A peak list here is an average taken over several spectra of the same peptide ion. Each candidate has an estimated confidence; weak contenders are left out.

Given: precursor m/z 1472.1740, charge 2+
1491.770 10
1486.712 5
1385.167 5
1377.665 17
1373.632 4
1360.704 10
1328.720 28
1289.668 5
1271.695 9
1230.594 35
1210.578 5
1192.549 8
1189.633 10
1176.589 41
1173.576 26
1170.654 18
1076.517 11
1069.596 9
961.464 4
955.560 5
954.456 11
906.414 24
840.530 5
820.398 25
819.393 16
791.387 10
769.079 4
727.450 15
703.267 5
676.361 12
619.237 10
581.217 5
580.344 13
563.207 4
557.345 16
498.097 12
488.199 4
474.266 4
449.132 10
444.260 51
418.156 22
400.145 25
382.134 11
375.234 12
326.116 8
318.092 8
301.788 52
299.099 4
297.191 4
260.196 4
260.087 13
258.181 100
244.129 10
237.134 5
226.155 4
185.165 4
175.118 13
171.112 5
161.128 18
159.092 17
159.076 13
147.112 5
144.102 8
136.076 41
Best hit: VHVSISNEGADTY[+79.9663]LFGPGIDDSVDLSR
Confidence: 35%
Could also be: VHVS[+79.9663]ISNEGADTYLFGPGIDDSVDLSR 25%; VHVSISNEGADT[+79.9663]YLFGPGIDDSVDLSR 20%; VHVSIS[+79.9663]NEGADTYLFGPGIDDSVDLSR 10%
The peaks do not settle the modification site.
Protein match: Inhibitor of g-type lysozyme (pliG, P76002)
Identified fragments, taking the likeliest candidate: immonium Y = 136.076; y1 = 175.118; b2 = 237.134; int. DDS = 318.092; y3 = 375.234; y6 = 676.361; y7 = 791.387; y8 = 906.414; y10 = 1076.517; y11 = 1173.576; b12-H2O = 1192.549; b12 = 1210.578; y12 = 1230.594; y13 = 1377.665

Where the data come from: Species of origin: Escherichia coli. The spectra were recorded with HCD fragmentation.